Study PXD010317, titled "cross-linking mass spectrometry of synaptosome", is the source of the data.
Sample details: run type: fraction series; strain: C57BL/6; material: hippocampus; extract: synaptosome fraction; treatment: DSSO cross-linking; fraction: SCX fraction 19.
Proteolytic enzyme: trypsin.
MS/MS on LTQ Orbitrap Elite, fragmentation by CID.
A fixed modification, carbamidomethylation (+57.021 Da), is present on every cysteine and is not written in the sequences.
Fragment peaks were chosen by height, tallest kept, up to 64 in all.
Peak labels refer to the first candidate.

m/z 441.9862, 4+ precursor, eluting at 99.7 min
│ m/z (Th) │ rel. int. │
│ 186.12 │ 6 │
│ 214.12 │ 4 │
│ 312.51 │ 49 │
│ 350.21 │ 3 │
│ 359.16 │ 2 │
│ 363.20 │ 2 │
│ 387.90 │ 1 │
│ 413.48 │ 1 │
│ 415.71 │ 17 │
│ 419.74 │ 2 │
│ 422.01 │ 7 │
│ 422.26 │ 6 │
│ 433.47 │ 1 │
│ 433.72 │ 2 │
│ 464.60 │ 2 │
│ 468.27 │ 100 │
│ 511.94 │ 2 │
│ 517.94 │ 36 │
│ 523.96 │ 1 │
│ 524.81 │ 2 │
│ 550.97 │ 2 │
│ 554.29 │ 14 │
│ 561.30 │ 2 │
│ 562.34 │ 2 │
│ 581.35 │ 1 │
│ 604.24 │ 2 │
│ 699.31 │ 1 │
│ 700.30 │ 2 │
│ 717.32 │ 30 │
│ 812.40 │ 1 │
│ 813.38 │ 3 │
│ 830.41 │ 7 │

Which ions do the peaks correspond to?
363.20: y6++ | 419.74: y7++ +I | 468.27: y8++ +P | 312.51: y8+++ | 524.81: y9++ +L | 350.21: y9+++ | 581.35: y10++ +L | 387.90: y10+++ | 464.60: y12+++ +TE | 517.94: y13+++ +C | 550.97: y14+++ +V | 413.48: y14++++ | 214.12: b2 +NV | 604.24: b5 +CTE | 717.32: b6 +L | 830.41: b7 +L | 511.94: b13+++ | 699.31: b6-H2O | 700.30: b6-NH3 | 812.40: b7-H2O | 813.38: b7-NH3 | 186.12: a2

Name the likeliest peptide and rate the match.
NVCTELLPIMKPHGR
Assignment confidence: 99%